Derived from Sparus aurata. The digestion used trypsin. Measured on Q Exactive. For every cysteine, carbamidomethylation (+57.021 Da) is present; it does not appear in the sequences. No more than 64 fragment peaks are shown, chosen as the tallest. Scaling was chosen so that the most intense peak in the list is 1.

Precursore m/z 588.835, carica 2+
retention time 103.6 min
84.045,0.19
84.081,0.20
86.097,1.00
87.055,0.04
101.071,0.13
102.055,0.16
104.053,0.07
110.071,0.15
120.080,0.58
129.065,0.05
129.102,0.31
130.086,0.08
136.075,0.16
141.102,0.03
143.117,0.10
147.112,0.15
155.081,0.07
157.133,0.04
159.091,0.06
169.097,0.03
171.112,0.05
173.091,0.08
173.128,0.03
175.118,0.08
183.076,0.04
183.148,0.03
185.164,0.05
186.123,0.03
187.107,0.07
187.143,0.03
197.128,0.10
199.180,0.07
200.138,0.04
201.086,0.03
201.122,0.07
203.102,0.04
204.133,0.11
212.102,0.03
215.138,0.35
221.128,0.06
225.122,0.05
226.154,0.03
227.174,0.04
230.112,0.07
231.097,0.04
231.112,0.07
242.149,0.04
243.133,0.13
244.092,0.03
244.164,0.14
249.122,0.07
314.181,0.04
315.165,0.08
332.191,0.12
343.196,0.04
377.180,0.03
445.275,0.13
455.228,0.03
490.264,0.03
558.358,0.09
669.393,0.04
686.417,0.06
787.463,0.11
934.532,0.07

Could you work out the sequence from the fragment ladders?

Precursor at m/z 588.835 and 2+, hence neutral mass 1175.655 Da.

y ions in order from the C-terminus, measured from water plus a proton (19.018):
y1 147.112: +128.094 = K
y2 204.133: +57.021 = G
y3 332.191: +128.058 = Q
y4 445.275: +113.084 = L/I
y5 558.358: +113.083 = L/I
y6 686.417: +128.059 = Q
y7 787.463: +101.046 = T
y8 934.532: +147.069 = F
Between the last y ion and the whole peptide (MH+): 242.13 = tentatively E + L/I, or K + N, order unknown

Putting the steps together: [242.13]FTQLLQGK. This is not a full sequence. Each L may be isoleucine.

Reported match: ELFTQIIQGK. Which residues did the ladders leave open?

242.13: EL, 242.127 by calculation
Whole peptide: calculated 1175.655 Da, measured 1175.655.

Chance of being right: 0.99
Interpreted peaks: imm(E-H2O) (84.05) | imm(K-NH3) (84.08) | imm(L/I) (86.10) | imm(Q) (101.07) | a_1 (102.06) | imm(F) (120.08) | y_1-H2O (129.10) | y_1-NH3 (130.09) | y_1 (147.11) | y_2-H2O (186.12) | y_2-NH3 (187.11) | internal II-CO (199.18) | y_2 (204.13) | internal TQ-H2O (212.10) | a_2 (215.14) | internal FT-CO (221.13) | b_2-H2O (225.12) | internal II (227.17) | internal TQ (230.11) | internal FT-H2O (231.11) | internal QI (242.15) | b_2 (243.13) | internal FT (249.12) | y_3-H2O (314.18) | y_3-NH3 (315.17) | y_3 (332.19) | internal TQI (343.20) | internal FTQ (377.18) | y_4 (445.28) | internal LFTQ (490.26) | y_5 (558.36) | y_6-NH3 (669.39) | y_6 (686.42) | y_7 (787.46) | y_8 (934.53)